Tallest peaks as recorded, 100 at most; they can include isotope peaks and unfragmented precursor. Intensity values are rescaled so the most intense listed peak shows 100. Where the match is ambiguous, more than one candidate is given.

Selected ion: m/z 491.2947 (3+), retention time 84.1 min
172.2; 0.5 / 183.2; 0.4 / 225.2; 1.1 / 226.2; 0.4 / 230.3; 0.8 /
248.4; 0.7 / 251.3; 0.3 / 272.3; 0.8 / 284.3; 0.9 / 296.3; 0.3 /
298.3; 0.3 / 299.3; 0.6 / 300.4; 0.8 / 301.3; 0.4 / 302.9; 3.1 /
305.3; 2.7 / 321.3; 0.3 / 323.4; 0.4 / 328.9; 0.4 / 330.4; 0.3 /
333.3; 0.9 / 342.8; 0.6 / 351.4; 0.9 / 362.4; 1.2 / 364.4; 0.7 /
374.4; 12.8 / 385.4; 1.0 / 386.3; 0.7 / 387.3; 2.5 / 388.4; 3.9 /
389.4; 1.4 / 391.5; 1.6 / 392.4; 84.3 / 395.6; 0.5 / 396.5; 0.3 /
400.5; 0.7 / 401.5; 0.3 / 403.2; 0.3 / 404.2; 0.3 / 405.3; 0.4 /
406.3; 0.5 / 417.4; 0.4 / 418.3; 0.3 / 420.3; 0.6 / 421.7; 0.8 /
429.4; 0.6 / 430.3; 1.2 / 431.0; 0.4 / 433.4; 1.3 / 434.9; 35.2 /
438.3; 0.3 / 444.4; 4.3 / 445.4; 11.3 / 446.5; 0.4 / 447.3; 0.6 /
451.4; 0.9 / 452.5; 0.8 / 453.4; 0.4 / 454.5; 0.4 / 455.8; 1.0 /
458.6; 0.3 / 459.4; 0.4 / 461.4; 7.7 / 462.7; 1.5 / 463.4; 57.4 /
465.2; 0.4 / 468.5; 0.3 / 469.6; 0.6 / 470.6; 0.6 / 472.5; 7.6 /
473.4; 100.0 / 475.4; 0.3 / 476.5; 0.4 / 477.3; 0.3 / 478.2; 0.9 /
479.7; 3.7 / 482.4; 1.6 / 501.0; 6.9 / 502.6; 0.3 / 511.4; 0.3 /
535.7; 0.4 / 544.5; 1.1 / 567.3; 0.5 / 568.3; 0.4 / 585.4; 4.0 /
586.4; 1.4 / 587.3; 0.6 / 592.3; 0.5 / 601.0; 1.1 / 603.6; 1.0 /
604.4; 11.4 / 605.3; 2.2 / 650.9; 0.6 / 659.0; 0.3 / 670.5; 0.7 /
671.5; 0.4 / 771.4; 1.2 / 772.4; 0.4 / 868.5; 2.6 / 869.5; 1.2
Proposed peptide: GNK(tmtpro)PWISLPR (prob. 0.99)
Modifications: a TMTpro tag on K3; Theoretical neutral mass: 1470.8632 Da; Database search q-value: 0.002; Measured neutral mass: 1470.862 Da
Peak identities:
y5: 585.4
y7: 868.5
y7++: 434.9
b3: 604.4
b3++: 302.9
b5++: 444.4
b6++: 501.0
y5 isotope: 586.4
b3 isotope: 605.3
y7 isotope: 869.5

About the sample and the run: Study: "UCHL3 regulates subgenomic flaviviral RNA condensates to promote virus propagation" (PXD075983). The sample under study is from Homo sapiens. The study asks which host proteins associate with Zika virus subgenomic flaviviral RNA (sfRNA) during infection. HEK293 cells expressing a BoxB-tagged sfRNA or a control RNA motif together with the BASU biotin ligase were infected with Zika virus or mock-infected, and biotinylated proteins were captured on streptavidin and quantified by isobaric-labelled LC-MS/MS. Sample conditions: strain: HEK293; material: streptavidin pulldown of cell lysate; extract: biotinylated proteins (BASU proximity labelling, streptavidin enrichment); mixed conditions: ZIKV sfRNA-BoxB or control RNA motif, Zika virus or mock infection. The peptides come from proteins digested with trypsin. MS/MS on Q Exactive HF, fragmentation by CID. MS2 resolution: low (0.5 m/z tolerance).